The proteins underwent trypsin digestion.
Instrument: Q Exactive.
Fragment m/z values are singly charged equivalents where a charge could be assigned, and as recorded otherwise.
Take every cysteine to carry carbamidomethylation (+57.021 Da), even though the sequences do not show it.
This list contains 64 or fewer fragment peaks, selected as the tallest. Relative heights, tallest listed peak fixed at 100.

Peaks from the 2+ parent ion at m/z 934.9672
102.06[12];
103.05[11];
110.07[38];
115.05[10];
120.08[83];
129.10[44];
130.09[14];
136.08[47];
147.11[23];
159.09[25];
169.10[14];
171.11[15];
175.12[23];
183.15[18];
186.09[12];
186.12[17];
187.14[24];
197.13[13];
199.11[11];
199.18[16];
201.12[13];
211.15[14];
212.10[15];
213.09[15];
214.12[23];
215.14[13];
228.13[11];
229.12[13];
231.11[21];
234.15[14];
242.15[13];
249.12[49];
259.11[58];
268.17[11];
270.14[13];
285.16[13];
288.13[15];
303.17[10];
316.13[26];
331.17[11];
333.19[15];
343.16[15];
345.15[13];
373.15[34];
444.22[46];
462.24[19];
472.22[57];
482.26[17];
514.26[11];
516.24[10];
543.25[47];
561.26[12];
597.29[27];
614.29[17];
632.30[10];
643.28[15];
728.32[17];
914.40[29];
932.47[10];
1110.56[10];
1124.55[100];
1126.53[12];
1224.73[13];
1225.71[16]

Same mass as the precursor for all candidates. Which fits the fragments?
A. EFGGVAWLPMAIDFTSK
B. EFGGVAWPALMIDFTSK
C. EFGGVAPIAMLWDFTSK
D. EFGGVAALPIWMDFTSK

(D)
b and y ions that find a matching peak: 5 for A, 5 for B, 6 for C and 10 for D.

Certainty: 99%
Ion assignments:
- a1, 102.06
- GG internal, 115.05
- immonium F, 120.08
- y1-H2O, 129.10
- y1-NH3, 130.09
- y1, 147.11
- immonium W, 159.09
- VA internal, 171.11
- LP-CO internal, 183.15
- LP internal, 211.15
- GGV internal, 214.12
- GVA internal, 228.13
- y2, 234.15
- VAA internal, 242.15
- a2, 249.12
- b2-H2O, 259.11
- GGVA internal, 285.16
- b3-H2O, 316.13
- b4-H2O, 373.15
- b5-H2O, 472.22
- y4, 482.26
- y8^2+, 514.26
- b6-H2O, 543.25
- b6, 561.26
- y5, 597.29
- b7-H2O, 614.29
- b7, 632.30
- y6, 728.32
- y7, 914.40
- y9, 1124.55